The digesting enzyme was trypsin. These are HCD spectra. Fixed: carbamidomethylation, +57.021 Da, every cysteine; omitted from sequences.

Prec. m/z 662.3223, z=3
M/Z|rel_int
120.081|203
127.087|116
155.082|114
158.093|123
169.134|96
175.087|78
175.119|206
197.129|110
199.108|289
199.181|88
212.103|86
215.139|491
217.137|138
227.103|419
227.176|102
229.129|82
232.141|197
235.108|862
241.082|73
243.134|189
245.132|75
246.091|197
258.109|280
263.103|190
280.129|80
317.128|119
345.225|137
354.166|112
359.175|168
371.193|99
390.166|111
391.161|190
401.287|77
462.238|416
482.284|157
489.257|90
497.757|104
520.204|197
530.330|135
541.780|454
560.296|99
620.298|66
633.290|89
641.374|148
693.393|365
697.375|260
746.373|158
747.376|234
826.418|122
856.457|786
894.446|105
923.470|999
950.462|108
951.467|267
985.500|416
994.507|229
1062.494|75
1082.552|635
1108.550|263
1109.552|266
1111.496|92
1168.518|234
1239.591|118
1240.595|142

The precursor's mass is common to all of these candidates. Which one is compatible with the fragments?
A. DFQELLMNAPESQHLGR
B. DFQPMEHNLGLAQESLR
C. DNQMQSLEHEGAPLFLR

Best fit: A

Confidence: 99%
Assignments: 120.081 is F immonium, 158.093 is y1-17, 175.119 is y1, 232.141 is y2, 235.108 is a2, 263.103 is b2, 317.128 is internal MNA, 345.225 is y3, 359.175 is internal LMN, 371.193 is internal QEL, 391.161 is b3, 462.238 is y8(2+), 482.284 is y4, 497.757 is y9(2+), 520.204 is b4, 620.298 is y11(2+), 633.290 is b5, 697.375 is y6, 746.373 is b6, 826.418 is y7, 923.470 is y8, 994.507 is y9, 1062.494 is b9, 1108.550 is y10, 1109.552 is y10 13C, 1239.591 is y11, 1240.595 is y11 13C
Probable second peptide in the scan: GPGCGFWAAGWR, charge 2, m/z 661.30; its peaks: 155.082 is b2, 212.103 is b3, 489.257 is y4, 560.296 is y5, 950.462 is y8